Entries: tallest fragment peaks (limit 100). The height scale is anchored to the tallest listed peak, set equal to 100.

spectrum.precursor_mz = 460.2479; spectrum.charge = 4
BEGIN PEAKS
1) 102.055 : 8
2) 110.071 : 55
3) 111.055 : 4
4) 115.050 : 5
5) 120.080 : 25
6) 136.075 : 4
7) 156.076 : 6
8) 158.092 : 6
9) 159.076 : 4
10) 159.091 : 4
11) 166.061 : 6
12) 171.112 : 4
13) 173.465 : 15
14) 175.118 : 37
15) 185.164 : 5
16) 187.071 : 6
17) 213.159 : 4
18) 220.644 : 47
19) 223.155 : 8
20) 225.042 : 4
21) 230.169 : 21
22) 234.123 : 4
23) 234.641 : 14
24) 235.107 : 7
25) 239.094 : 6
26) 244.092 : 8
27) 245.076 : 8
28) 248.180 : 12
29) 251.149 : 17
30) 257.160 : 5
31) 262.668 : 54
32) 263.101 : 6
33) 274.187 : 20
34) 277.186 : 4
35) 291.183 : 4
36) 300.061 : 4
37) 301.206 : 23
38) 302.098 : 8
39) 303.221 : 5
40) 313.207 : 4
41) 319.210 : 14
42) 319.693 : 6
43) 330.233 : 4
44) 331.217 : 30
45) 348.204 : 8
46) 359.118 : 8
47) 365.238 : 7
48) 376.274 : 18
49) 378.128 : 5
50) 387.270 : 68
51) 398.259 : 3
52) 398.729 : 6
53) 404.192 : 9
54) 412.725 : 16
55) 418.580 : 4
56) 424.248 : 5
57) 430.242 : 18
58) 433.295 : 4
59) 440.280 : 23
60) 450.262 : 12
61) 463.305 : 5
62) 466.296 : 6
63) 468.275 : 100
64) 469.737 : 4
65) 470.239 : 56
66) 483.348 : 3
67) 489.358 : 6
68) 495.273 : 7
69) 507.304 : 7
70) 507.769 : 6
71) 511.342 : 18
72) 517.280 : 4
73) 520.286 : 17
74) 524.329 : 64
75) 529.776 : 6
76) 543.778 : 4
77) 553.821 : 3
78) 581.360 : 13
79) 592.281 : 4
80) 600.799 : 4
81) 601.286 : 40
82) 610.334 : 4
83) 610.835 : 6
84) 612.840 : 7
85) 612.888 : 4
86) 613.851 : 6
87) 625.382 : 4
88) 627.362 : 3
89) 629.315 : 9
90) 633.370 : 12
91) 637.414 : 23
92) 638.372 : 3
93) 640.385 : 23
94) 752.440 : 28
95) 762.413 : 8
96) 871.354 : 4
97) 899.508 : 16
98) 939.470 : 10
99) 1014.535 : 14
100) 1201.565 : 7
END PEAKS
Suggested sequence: (tmt)-THLGGEDFDIHLVR (0.99)
Mods: a TMT 6/10/11-plex tag on the N-terminus | Formula: C79[13C]4H129N22[15N]O24 | Matched intensity: 70% | Cleavages seen: 13 of 13 | Precursor neutral mass: 1836.962 Da
Peak labels: b2 (468.275), y3 (387.270), y4 (524.329), b7²⁺ (470.239), immonium H (110.071), y4²⁺ (262.668), b9²⁺ (601.286), y1 (175.118), b1 (331.217), y6 (752.440), immonium F (120.080), y5 (637.414), a2 (440.280), tag ion (230.169), y2 (274.187), int. HL (251.149), y7 (899.508), b6²⁺ (412.725), y5²⁺ (319.210), b2²⁺ (234.641), y8 (1014.535), b3 (581.360), b7 (939.470), y11²⁺ (629.315), int. GED (302.098), int. GGED (359.118), int. GGE (244.092), int. HL-CO (223.155), b5²⁺ (348.204), immonium E (102.055), int. ED (245.076), b9 (1201.565), int. DF-CO (235.107), y4-NH3 (507.304), y1-NH3 (158.092), y8²⁺ (507.769), b4²⁺ (319.693), int. DF (263.101), int. GE (187.071), int. DFD (378.128), a1 (303.221), y2-NH3 (257.160), int. GG (115.050), int. IHLV (463.305), int. LV-CO (185.164), b8²⁺ (543.778), y10²⁺ (600.799), int. LG (171.112), int. LV (213.159), b3²⁺ (291.183), int. GE-CO (159.076), b9-H2O²⁺ (592.281)

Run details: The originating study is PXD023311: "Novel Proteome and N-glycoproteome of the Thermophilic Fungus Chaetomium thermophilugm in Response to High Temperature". Derived from Thermochaetoides thermophila. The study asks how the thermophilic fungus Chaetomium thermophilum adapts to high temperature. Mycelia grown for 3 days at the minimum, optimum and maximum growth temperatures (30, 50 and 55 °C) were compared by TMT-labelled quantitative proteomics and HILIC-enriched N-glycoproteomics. Conditions of this sample: strain: CGMCC 3.17990; material: mycelium; medium: CCM medium; time: 3 days growth; temperature: 30, 50 and 55 °C mixed in one TMT set; fraction: 14. The peptides result from digestion with trypsin. Note that the data were acquired on Q Exactive Plus with HCD fragmentation.